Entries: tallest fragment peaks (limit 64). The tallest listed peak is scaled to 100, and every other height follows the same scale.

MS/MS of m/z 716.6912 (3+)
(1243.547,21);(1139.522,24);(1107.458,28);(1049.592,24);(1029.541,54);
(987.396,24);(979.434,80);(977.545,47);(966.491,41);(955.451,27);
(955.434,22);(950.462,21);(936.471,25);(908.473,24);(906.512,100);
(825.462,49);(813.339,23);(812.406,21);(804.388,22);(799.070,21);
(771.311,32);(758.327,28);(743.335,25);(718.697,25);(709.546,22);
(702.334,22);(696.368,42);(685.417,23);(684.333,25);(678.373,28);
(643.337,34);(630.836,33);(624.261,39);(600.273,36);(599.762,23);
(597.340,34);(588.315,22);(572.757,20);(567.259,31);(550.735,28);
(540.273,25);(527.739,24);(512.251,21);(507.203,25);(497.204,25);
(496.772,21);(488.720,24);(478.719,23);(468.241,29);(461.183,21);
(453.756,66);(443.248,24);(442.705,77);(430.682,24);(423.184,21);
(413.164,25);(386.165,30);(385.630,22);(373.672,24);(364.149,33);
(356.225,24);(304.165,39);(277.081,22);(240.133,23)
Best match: TDPC[Carbamidomethyl]THQFLAAPIC[Carbamidomethyl]LLYK (very likely)
Mods: carbamidomethylation on C4 and carbamidomethylation on C14
Elemental formula: C97H150N24O27S2
Cleavages seen: 6 of 17
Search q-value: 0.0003
Source protein: Polyunsaturated fatty acid 5-lipoxygenase (Alox5, P48999)
Organism: Mus musculus
Order not shown by the fragments: T1-D2, P3-F8, P12-I13, C14-K18
Ions assigned: {"y7^2": 453.76, "b9^2": 550.74, "y5": 696.37, "y7": 906.51, "y16^2": 966.49, "y8": 977.55, "b8": 987.40}

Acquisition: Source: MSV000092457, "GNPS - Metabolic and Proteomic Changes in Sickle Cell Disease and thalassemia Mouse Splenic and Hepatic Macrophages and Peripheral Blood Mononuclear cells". Organism of origin: Mus musculus. Sample details: material: spleen macrophages; health: beta-thalassemia; genotype: Hbbth3/+ (heterozygous beta1/beta2 globin deletion). enzyme=trypsin. Instrument for these spectra: timsTOF Pro 2.